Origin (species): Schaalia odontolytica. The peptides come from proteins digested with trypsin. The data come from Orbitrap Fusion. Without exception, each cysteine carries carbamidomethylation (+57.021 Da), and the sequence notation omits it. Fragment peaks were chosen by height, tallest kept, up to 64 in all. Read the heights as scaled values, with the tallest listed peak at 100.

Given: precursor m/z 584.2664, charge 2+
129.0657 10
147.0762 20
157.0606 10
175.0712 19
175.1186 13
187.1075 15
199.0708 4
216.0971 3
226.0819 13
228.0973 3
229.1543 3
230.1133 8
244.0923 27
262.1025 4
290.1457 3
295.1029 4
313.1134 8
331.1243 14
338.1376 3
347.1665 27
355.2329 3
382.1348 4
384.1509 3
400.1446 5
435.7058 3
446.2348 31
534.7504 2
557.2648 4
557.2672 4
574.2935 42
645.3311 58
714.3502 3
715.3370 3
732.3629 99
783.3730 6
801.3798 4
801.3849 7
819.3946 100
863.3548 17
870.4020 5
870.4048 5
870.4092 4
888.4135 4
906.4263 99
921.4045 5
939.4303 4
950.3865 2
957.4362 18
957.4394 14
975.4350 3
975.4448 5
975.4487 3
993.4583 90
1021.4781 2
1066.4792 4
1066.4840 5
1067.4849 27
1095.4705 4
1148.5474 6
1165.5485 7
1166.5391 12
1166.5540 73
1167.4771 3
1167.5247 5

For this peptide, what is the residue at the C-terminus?
It is arginine (R).

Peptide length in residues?
It contains 12 residues.

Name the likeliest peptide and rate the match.
SSSSSSAQVGDR (secure, 99%)

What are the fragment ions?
[(175.1186, "y1+"), (290.1457, "y2+"), (347.1665, "y3+"), (446.2348, "y4+"), (574.2935, "y5+"), (645.3311, "y6+"), (732.3629, "y7+"), (819.3946, "y8+"), (906.4263, "y9+"), (993.4583, "y10+"), (175.0712, "b2+"), (262.1025, "b3+"), (557.2672, "y5-NH3+"), (714.3502, "y7-H2O+"), (715.3370, "y7-NH3+"), (801.3849, "y8-H2O+"), (888.4135, "y9-H2O+"), (975.4487, "y10-H2O+"), (157.0606, "b2-H2O+"), (244.0923, "b3-H2O+"), (331.1243, "b4-H2O+"), (147.0762, "a2+"), (1167.5247, "parent+")]

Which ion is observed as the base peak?
It is y8+ at m/z 819.3946: the last 8 residues (SSAQVGDR), charge 1+.

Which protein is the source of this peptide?
Amino acid ABC transporter substrate-binding protein (APY09_03255, A0A0V8RZA4), residues 38 to 49 (not unique: other genes encoding it, 3).

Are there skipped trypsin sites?
None were missed.

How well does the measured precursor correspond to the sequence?
The expected m/z is 584.2655, making the error +1.6 ppm.